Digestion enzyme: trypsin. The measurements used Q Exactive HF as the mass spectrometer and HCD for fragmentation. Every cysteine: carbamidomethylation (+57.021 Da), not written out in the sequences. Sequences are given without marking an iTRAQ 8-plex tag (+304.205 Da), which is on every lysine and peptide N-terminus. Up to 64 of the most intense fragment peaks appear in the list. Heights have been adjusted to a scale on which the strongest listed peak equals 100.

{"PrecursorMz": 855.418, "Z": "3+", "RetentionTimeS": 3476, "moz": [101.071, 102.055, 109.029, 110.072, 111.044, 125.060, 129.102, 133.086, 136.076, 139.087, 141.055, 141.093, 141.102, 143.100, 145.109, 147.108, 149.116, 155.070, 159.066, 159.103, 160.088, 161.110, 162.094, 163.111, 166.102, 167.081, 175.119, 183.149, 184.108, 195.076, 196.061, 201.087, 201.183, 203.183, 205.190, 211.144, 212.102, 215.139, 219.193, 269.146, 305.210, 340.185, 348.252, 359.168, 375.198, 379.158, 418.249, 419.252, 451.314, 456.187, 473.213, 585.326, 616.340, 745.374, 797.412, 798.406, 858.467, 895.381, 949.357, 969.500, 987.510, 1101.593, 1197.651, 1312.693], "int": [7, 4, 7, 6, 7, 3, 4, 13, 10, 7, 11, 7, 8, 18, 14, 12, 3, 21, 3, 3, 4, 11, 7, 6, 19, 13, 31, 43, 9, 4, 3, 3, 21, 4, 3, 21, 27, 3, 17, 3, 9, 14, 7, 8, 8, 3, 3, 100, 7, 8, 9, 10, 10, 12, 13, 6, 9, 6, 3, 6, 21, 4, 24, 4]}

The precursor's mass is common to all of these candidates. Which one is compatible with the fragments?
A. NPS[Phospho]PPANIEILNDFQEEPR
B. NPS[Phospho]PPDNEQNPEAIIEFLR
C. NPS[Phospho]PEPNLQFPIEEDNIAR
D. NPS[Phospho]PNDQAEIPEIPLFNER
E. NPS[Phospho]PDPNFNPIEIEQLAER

Choice E (NPS[Phospho]PDPNFNPIEIEQLAER). Matches (b and y ions) = 2 for A, 2 for B, 2 for C, 2 for D and 9 for E.

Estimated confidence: almost certain, 99%
Fragment matches: 419.252 -> b1+; 175.119 -> y1+; 1197.651 -> y10+; 987.510 -> y8+; 340.185 -> internal PIE; 797.412 -> b5-H3PO4+; 745.374 -> y6+; 585.326 -> b3-H3PO4+; 616.340 -> y5+; 473.213 -> internal PNFN; 858.467 -> y7+; 305.210 -> cleaved tag; 359.168 -> internal PNF; 375.198 -> y3+; 101.071 -> imm. Q; 969.500 -> y8-H2O+; 895.381 -> b5+; 102.055 -> imm. E